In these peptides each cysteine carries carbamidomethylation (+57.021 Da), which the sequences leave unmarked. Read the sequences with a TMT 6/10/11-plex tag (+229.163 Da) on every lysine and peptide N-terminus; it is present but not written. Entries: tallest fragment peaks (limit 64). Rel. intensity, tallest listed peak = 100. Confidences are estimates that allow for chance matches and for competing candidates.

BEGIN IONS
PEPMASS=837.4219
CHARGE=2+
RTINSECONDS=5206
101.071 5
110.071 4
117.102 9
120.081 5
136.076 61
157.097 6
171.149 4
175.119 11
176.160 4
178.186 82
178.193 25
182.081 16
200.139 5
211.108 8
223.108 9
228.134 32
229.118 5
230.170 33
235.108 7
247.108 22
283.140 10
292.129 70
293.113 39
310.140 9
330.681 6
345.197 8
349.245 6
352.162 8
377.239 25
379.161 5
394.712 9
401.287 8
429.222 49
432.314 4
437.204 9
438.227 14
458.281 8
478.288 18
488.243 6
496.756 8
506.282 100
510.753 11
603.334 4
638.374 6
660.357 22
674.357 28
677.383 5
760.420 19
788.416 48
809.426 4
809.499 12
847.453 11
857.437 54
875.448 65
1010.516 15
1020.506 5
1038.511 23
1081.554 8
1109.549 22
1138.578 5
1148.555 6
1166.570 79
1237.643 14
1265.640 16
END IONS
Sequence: FEPGQSYAGVVQY [almost certain]
Mods: only the fixed ones
Calculated mass: 1672.8300 Da
Precursor mass error: -0.4 ppm
Bond coverage: 12 of 12
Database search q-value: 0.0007
Species: Homo sapiens
Specificity: one end was not made by the enzyme
Fragment ions: 101.071 -> imm(Q), 120.081 -> imm(F), 136.076 -> imm(Y), 157.097 -> internal GV, 182.081 -> y1, 200.139 -> internal VQ-CO, 228.134 -> internal VQ, 230.170 -> tag ion, 235.108 -> internal YA, 283.140 -> internal PGQ, 292.129 -> y2-H2O, 293.113 -> y2-NH3, 310.140 -> y2, 349.245 -> a1, 377.239 -> b1, 379.161 -> internal QSY, 478.288 -> a2, 506.282 -> b2, 603.334 -> b3, 660.357 -> b4, 760.420 -> a5, 788.416 -> b5, 847.453 -> a6, 857.437 -> b6-H2O, 875.448 -> b6, 1010.516 -> a7, 1020.506 -> b7-H2O, 1038.511 -> b7, 1081.554 -> a8, 1109.549 -> b8, 1138.578 -> a9, 1148.555 -> b9-H2O, 1166.570 -> b9, 1237.643 -> a10, 1265.640 -> b10

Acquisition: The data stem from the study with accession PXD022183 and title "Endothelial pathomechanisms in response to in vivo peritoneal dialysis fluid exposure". Species: Homo sapiens. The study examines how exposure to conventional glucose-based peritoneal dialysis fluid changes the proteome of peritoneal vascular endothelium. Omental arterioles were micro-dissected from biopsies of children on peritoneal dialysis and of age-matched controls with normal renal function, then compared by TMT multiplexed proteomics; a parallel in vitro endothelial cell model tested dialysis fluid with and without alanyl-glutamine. Proteins were subjected to digestion with trypsin. Instrument: Q Exactive, HCD.